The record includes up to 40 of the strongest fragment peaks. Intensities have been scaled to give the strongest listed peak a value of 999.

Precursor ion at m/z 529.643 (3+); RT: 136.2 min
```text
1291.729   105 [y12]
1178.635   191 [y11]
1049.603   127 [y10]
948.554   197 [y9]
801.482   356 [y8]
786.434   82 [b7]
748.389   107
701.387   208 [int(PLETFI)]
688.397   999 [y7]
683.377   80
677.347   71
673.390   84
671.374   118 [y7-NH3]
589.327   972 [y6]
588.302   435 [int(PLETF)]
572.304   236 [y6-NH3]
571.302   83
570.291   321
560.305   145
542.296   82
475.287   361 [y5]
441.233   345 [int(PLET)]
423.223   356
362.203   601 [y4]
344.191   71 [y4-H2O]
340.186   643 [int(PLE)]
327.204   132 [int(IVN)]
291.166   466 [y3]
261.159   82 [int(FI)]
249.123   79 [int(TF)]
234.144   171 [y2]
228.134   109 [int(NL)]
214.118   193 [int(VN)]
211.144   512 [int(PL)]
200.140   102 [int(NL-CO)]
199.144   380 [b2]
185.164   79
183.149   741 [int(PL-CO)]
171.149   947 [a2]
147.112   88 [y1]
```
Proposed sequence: VVPLETFIVNLAGSK
Est. probability: 99%
PTMs: none | Chemical formula: C74H123N17O21 | Calculated mass: 1585.9079 Da | Matched intensity: 88% | Precursor neutral mass: 1585.907 Da | Residues the ladder does not order: none

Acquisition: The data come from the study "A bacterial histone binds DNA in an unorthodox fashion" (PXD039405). Recorded for this sample: organism: Bdellovibrio bacteriovorus; material: cells; extract: whole cell extract; method: Q Exactive, HCD, 120 min gradient. The proteins had been digested by trypsin. Precursor fragmentation: HCD.